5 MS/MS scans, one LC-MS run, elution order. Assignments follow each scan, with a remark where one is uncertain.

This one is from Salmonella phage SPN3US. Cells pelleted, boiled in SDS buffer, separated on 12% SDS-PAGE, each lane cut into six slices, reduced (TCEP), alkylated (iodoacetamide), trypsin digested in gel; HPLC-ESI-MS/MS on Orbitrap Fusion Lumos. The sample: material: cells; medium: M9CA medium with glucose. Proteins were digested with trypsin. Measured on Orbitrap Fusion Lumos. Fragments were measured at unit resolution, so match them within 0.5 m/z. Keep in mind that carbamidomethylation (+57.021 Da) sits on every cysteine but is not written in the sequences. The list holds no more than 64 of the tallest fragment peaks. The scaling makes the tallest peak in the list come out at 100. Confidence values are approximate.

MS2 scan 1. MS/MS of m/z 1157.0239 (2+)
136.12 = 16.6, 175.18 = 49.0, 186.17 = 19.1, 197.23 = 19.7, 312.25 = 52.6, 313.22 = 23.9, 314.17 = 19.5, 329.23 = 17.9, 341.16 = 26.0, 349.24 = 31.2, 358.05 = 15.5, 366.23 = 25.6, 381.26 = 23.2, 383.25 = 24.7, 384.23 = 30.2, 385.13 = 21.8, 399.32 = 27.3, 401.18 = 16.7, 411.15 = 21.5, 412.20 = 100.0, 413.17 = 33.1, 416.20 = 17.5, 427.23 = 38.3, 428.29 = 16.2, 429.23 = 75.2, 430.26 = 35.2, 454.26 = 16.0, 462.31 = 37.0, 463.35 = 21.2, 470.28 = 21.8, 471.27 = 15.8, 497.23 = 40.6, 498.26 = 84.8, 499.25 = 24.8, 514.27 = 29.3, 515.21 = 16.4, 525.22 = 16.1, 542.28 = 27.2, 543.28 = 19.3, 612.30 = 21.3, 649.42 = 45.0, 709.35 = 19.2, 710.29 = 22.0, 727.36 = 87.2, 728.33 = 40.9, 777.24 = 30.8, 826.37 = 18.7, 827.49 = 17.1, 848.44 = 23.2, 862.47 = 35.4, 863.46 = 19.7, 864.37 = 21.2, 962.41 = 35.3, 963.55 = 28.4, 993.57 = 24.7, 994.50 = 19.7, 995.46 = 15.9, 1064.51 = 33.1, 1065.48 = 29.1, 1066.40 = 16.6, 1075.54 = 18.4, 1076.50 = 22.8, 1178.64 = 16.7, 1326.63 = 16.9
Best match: N[+0.9840]GANAIYSGASEIAMGNNDLSSR (70%); alternatively NGAN[+0.9840]AIYSGASEIAMGNNDLSSR (15%)
Matched peaks, assuming the first:
136.12 = 16.6 [immonium Y], 175.18 = 49.0 [y1], 186.17 = 19.1 [none], 197.23 = 19.7 [none], 312.25 = 52.6 [none], 313.22 = 23.9 [none], 314.17 = 19.5 [none], 329.23 = 17.9 [none], 341.16 = 26.0 [b4-NH3], 349.24 = 31.2 [y3], 358.05 = 15.5 [b4], 366.23 = 25.6 [none], 381.26 = 23.2 [none], 383.25 = 24.7 [none], 384.23 = 30.2 [none], 385.13 = 21.8 [none], 399.32 = 27.3 [none], 401.18 = 16.7 [a5], 411.15 = 21.5 [b5-H2O], 412.20 = 100.0 [b5-NH3], 413.17 = 33.1 [b5-NH3 isotope], 416.20 = 17.5 [none], 427.23 = 38.3 [none], 428.29 = 16.2 [none], 429.23 = 75.2 [b5], 430.26 = 35.2 [none], 454.26 = 16.0 [none], 462.31 = 37.0 [y4], 463.35 = 21.2 [none], 470.28 = 21.8 [none], 471.27 = 15.8 [none], 497.23 = 40.6 [none], 498.26 = 84.8 [none], 499.25 = 24.8 [none], 514.27 = 29.3 [a6], 515.21 = 16.4 [none], 525.22 = 16.1 [b6-NH3], 542.28 = 27.2 [b6], 543.28 = 19.3 [none], 612.30 = 21.3 [none], 649.42 = 45.0 [none], 709.35 = 19.2 [none], 710.29 = 22.0 [none], 727.36 = 87.2 [none], 728.33 = 40.9 [none], 777.24 = 30.8 [none], 826.37 = 18.7 [none], 827.49 = 17.1 [none], 848.44 = 23.2 [none], 862.47 = 35.4 [y8], 863.46 = 19.7 [y8 isotope], 864.37 = 21.2 [none], 962.41 = 35.3 [none], 963.55 = 28.4 [none], 993.57 = 24.7 [y9], 994.50 = 19.7 [y9 isotope], 995.46 = 15.9 [none], 1064.51 = 33.1 [y10], 1065.48 = 29.1 [none], 1066.40 = 16.6 [none], 1075.54 = 18.4 [none], 1076.50 = 22.8 [none], 1178.64 = 16.7 [none], 1326.63 = 16.9 [none]

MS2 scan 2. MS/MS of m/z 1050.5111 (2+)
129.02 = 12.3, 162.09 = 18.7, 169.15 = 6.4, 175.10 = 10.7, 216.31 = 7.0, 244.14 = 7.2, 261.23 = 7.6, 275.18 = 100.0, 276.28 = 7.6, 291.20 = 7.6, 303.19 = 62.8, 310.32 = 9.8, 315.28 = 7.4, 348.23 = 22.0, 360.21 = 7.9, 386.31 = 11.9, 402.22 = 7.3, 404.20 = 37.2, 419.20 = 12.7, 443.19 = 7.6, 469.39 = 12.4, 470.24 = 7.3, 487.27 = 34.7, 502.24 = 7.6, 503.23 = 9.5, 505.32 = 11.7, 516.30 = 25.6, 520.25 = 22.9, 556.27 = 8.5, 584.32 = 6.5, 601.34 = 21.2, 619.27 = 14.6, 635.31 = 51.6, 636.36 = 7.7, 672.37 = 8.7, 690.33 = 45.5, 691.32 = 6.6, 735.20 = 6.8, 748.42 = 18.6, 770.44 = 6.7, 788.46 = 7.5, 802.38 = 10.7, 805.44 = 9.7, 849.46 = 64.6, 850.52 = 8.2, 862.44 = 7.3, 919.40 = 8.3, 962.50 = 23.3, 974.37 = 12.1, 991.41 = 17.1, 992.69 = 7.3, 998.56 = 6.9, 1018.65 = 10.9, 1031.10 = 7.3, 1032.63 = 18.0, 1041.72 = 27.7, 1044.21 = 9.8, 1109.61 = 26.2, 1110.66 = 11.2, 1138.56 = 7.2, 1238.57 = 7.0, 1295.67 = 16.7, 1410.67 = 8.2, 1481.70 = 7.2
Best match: [+26.0157]-LYTTNADGEFITIDTASNK (90%)
Matched peaks:
129.02 = 12.3 [y1-H2O], 162.09 = 18.7 [none], 169.15 = 6.4 [none], 175.10 = 10.7 [none], 216.31 = 7.0 [none], 244.14 = 7.2 [y2-NH3], 261.23 = 7.6 [y2], 275.18 = 100.0 [a2], 276.28 = 7.6 [none], 291.20 = 7.6 [none], 303.19 = 62.8 [b2], 310.32 = 9.8 [none], 315.28 = 7.4 [none], 348.23 = 22.0 [y3], 360.21 = 7.9 [none], 386.31 = 11.9 [b3-H2O], 402.22 = 7.3 [y4-NH3], 404.20 = 37.2 [b3], 419.20 = 12.7 [y4], 443.19 = 7.6 [none], 469.39 = 12.4 [none], 470.24 = 7.3 [none], 487.27 = 34.7 [b4-H2O], 502.24 = 7.6 [y5-H2O], 503.23 = 9.5 [y5-NH3], 505.32 = 11.7 [b4], 516.30 = 25.6 [none], 520.25 = 22.9 [y5], 556.27 = 8.5 [none], 584.32 = 6.5 [none], 601.34 = 21.2 [b5-H2O], 619.27 = 14.6 [b5], 635.31 = 51.6 [y6], 636.36 = 7.7 [y6 isotope], 672.37 = 8.7 [b6-H2O], 690.33 = 45.5 [b6], 691.32 = 6.6 [b6 isotope], 735.20 = 6.8 [none], 748.42 = 18.6 [y7], 770.44 = 6.7 [none], 788.46 = 7.5 [b7-NH3], 802.38 = 10.7 [none], 805.44 = 9.7 [b7], 849.46 = 64.6 [y8], 850.52 = 8.2 [y8 isotope], 862.44 = 7.3 [b8], 919.40 = 8.3 [none], 962.50 = 23.3 [y9], 974.37 = 12.1 [b9-NH3], 991.41 = 17.1 [b9], 992.69 = 7.3 [none], 998.56 = 6.9 [none], 1018.65 = 10.9 [none], 1031.10 = 7.3 [none], 1032.63 = 18.0 [none], 1041.72 = 27.7 [precursor-H2O++], 1044.21 = 9.8 [none], 1109.61 = 26.2 [y10], 1110.66 = 11.2 [y10 isotope], 1138.56 = 7.2 [b10], 1238.57 = 7.0 [y11], 1295.67 = 16.7 [y12], 1410.67 = 8.2 [y13], 1481.70 = 7.2 [y14]

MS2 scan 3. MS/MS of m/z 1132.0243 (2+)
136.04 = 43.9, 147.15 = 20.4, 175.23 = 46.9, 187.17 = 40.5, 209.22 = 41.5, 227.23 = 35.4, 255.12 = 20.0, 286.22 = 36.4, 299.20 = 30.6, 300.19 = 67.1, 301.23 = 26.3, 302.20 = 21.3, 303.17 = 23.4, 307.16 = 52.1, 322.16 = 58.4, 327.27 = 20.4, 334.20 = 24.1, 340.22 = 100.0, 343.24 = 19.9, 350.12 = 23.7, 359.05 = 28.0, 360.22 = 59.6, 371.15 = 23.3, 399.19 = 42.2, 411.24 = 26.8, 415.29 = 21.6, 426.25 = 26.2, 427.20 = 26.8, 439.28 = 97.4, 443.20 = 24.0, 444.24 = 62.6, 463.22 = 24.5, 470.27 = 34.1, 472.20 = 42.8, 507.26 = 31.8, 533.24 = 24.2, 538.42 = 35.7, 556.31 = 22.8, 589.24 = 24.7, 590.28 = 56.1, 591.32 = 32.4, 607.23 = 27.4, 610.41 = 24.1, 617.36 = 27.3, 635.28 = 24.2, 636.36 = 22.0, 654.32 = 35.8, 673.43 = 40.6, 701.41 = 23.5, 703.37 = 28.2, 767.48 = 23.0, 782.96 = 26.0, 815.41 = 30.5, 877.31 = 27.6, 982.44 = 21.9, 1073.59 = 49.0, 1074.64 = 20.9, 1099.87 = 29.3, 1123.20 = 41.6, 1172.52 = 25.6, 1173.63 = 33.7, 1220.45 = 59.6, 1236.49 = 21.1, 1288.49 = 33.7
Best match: GEDGLYYLNGGFAHIM[+15.9949]GFAGR via the M+2 peak (50%); alternatively GEDGLYYLN[+0.9840]GGFAHIM[+15.9949]GFAGR via the M+1 peak (50%)
Matched peaks, assuming the first:
136.04 = 43.9 [immonium Y], 147.15 = 20.4 [none], 175.23 = 46.9 [y1], 187.17 = 40.5 [b2], 209.22 = 41.5 [none], 227.23 = 35.4 [none], 255.12 = 20.0 [none], 286.22 = 36.4 [none], 299.20 = 30.6 [none], 300.19 = 67.1 [none], 301.23 = 26.3 [none], 302.20 = 21.3 [none], 303.17 = 23.4 [y3], 307.16 = 52.1 [none], 322.16 = 58.4 [none], 327.27 = 20.4 [none], 334.20 = 24.1 [none], 340.22 = 100.0 [none], 343.24 = 19.9 [none], 350.12 = 23.7 [none], 359.05 = 28.0 [b4], 360.22 = 59.6 [none], 371.15 = 23.3 [none], 399.19 = 42.2 [none], 411.24 = 26.8 [none], 415.29 = 21.6 [none], 426.25 = 26.2 [none], 427.20 = 26.8 [none], 439.28 = 97.4 [none], 443.20 = 24.0 [none], 444.24 = 62.6 [none], 463.22 = 24.5 [none], 470.27 = 34.1 [none], 472.20 = 42.8 [b5], 507.26 = 31.8 [y5], 533.24 = 24.2 [none], 538.42 = 35.7 [none], 556.31 = 22.8 [none], 589.24 = 24.7 [none], 590.28 = 56.1 [y11++], 591.32 = 32.4 [none], 607.23 = 27.4 [a6], 610.41 = 24.1 [none], 617.36 = 27.3 [b6-H2O], 635.28 = 24.2 [b6], 636.36 = 22.0 [none], 654.32 = 35.8 [y6], 673.43 = 40.6 [none], 701.41 = 23.5 [none], 703.37 = 28.2 [none], 767.48 = 23.0 [y7], 782.96 = 26.0 [none], 815.41 = 30.5 [none], 877.31 = 27.6 [none], 982.44 = 21.9 [none], 1073.59 = 49.0 [none], 1074.64 = 20.9 [none], 1099.87 = 29.3 [none], 1123.20 = 41.6 [none], 1172.52 = 25.6 [none], 1173.63 = 33.7 [none], 1220.45 = 59.6 [none], 1236.49 = 21.1 [y12], 1288.49 = 33.7 [none]

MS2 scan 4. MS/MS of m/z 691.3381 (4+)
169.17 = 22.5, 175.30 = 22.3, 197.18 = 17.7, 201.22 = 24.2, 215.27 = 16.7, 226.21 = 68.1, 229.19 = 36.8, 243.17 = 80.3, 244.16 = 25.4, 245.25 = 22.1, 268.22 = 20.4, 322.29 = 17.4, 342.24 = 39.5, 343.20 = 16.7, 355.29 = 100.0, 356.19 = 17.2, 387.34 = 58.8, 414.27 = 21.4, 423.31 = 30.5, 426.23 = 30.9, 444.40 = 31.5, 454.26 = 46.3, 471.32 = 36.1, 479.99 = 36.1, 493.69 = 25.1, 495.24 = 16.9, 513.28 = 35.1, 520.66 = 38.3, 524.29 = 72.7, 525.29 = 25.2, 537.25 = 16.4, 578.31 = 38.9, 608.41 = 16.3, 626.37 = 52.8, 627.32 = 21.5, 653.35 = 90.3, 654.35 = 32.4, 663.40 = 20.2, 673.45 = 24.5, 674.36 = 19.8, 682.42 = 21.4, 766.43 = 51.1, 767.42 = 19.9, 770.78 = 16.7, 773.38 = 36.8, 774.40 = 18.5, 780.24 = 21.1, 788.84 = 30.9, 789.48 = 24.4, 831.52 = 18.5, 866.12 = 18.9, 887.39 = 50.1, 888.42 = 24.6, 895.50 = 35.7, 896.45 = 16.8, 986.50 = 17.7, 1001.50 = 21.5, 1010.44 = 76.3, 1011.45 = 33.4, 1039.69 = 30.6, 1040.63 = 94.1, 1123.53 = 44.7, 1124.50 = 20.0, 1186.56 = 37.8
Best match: [+42.0106]-AHYVLM[+15.9949]NVEAPQEVIDELETTFR (80%); alternatively something unlisted (20%)
Matched peaks:
169.17 = 22.5 [none], 175.30 = 22.3 [none], 197.18 = 17.7 [none], 201.22 = 24.2 [none], 215.27 = 16.7 [none], 226.21 = 68.1 [none], 229.19 = 36.8 [none], 243.17 = 80.3 [none], 244.16 = 25.4 [none], 245.25 = 22.1 [none], 268.22 = 20.4 [none], 322.29 = 17.4 [y2], 342.24 = 39.5 [none], 343.20 = 16.7 [none], 355.29 = 100.0 [none], 356.19 = 17.2 [none], 387.34 = 58.8 [b6++], 414.27 = 21.4 [b3], 423.31 = 30.5 [y3], 426.23 = 30.9 [none], 444.40 = 31.5 [b7++], 454.26 = 46.3 [none], 471.32 = 36.1 [none], 479.99 = 36.1 [none], 493.69 = 25.1 [b8++], 495.24 = 16.9 [b4-H2O], 513.28 = 35.1 [b4], 520.66 = 38.3 [none], 524.29 = 72.7 [y4], 525.29 = 25.2 [y4 isotope], 537.25 = 16.4 [none], 578.31 = 38.9 [none], 608.41 = 16.3 [b5-H2O], 626.37 = 52.8 [b5], 627.32 = 21.5 [b5 isotope], 653.35 = 90.3 [y5], 654.35 = 32.4 [y5 isotope], 663.40 = 20.2 [none], 673.45 = 24.5 [none], 674.36 = 19.8 [none], 682.42 = 21.4 [none], 766.43 = 51.1 [y6], 767.42 = 19.9 [y6 isotope], 770.78 = 16.7 [b13++], 773.38 = 36.8 [b6], 774.40 = 18.5 [b6 isotope], 780.24 = 21.1 [none], 788.84 = 30.9 [y13++], 789.48 = 24.4 [none], 831.52 = 18.5 [none], 866.12 = 18.9 [none], 887.39 = 50.1 [b7], 888.42 = 24.6 [b7 isotope], 895.50 = 35.7 [y7], 896.45 = 16.8 [y7 isotope], 986.50 = 17.7 [b8], 1001.50 = 21.5 [none], 1010.44 = 76.3 [y8], 1011.45 = 33.4 [y8 isotope], 1039.69 = 30.6 [none], 1040.63 = 94.1 [none], 1123.53 = 44.7 [y9], 1124.50 = 20.0 [y9 isotope], 1186.56 = 37.8 [b10]

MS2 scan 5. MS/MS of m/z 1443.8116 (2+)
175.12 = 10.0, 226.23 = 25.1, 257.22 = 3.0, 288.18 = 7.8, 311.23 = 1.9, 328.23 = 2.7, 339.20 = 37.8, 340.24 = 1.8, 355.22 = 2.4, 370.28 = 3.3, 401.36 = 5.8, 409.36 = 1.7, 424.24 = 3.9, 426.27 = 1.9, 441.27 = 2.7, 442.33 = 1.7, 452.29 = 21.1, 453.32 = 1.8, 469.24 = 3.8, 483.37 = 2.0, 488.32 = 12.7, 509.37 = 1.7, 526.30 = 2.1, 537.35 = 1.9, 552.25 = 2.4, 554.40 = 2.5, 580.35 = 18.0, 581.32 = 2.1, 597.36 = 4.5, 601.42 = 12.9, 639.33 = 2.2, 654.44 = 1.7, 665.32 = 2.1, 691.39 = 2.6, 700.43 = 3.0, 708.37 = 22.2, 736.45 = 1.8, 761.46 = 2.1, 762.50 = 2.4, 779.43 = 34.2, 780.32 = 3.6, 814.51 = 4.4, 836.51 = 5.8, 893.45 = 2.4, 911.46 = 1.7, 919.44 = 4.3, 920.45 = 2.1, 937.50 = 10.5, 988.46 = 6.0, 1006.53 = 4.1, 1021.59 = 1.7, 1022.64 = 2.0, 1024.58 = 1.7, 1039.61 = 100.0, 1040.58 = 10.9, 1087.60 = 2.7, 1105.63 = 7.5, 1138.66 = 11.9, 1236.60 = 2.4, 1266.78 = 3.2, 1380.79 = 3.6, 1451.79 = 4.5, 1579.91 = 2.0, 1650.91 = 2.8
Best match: [+26.0157]-AQILQQAGTSVLAQANQVPQNVLSLLR (90%)
Matched peaks:
175.12 = 10.0 [y1], 226.23 = 25.1 [b2], 257.22 = 3.0 [none], 288.18 = 7.8 [y2], 311.23 = 1.9 [a3], 328.23 = 2.7 [none], 339.20 = 37.8 [b3], 340.24 = 1.8 [none], 355.22 = 2.4 [none], 370.28 = 3.3 [none], 401.36 = 5.8 [y3], 409.36 = 1.7 [none], 424.24 = 3.9 [a4], 426.27 = 1.9 [none], 441.27 = 2.7 [none], 442.33 = 1.7 [none], 452.29 = 21.1 [b4], 453.32 = 1.8 [b4 isotope], 469.24 = 3.8 [none], 483.37 = 2.0 [none], 488.32 = 12.7 [y4], 509.37 = 1.7 [none], 526.30 = 2.1 [none], 537.35 = 1.9 [none], 552.25 = 2.4 [a5], 554.40 = 2.5 [none], 580.35 = 18.0 [b5], 581.32 = 2.1 [b5 isotope], 597.36 = 4.5 [none], 601.42 = 12.9 [y5], 639.33 = 2.2 [none], 654.44 = 1.7 [none], 665.32 = 2.1 [none], 691.39 = 2.6 [b6-NH3], 700.43 = 3.0 [y6], 708.37 = 22.2 [b6], 736.45 = 1.8 [none], 761.46 = 2.1 [b7-H2O], 762.50 = 2.4 [b7-NH3], 779.43 = 34.2 [b7], 780.32 = 3.6 [b7 isotope], 814.51 = 4.4 [y7], 836.51 = 5.8 [b8], 893.45 = 2.4 [none], 911.46 = 1.7 [none], 919.44 = 4.3 [b9-H2O], 920.45 = 2.1 [none], 937.50 = 10.5 [b9], 988.46 = 6.0 [none], 1006.53 = 4.1 [b10-H2O], 1021.59 = 1.7 [y9-H2O], 1022.64 = 2.0 [y9-NH3], 1024.58 = 1.7 [b10], 1039.61 = 100.0 [y9], 1040.58 = 10.9 [y9 isotope], 1087.60 = 2.7 [none], 1105.63 = 7.5 [b11-H2O], 1138.66 = 11.9 [y10], 1236.60 = 2.4 [b12], 1266.78 = 3.2 [y11], 1380.79 = 3.6 [y12], 1451.79 = 4.5 [y13], 1579.91 = 2.0 [y14], 1650.91 = 2.8 [y15]